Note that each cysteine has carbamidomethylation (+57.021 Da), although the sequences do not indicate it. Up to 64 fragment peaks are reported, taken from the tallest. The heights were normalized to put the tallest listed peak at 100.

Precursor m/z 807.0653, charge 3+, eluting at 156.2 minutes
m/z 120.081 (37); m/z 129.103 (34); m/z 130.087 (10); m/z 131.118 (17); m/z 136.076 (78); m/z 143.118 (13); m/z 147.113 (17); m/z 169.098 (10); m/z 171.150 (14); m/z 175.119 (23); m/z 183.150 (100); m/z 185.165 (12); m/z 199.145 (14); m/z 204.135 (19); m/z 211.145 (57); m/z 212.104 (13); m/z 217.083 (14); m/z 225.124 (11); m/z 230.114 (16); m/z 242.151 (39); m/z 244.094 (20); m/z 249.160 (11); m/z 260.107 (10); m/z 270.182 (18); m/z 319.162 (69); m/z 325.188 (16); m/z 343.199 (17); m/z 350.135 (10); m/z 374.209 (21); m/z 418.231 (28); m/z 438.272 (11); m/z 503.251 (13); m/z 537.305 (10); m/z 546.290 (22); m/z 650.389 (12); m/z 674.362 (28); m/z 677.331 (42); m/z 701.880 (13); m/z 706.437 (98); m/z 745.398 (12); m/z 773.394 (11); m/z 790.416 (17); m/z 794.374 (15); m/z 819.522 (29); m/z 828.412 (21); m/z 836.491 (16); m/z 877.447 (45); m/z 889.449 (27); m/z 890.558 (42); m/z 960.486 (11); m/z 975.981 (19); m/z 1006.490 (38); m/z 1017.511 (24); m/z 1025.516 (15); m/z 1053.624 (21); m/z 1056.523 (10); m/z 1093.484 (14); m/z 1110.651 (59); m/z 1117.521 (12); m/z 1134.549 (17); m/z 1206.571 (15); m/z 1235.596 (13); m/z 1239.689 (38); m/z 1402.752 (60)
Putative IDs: {"IQTIENELDQTQESLMQVN[+0.9840]GK": "99%"}
Modifications: deamidation on N19
Bonds covered: 15 of 20
Fragment assignments:
319.162,y3
877.447,y8
677.331,y6
242.151,b2
1006.490,y9
129.103,y1-H2O
418.231,y4
546.290,y5
828.412,b7
204.135,y2
343.199,b3
147.113,y1
790.416,y7
1134.549,y10
325.188,b3-H2O
1235.596,y11
1117.521,y10-NH3
438.272,b4-H2O
773.394,y7-NH3
225.124,b2-NH3
130.087,y1-NH3
1056.523,b9

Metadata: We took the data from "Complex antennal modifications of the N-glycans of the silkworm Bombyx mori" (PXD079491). Material from Bombyx mori was analysed. Conditions of this sample: extract: HILIC glycopeptide enrichment, trypsin in-solution digest. Enzyme: trypsin. Acquisition details: instrument Q Exactive HF, fragmentation HCD.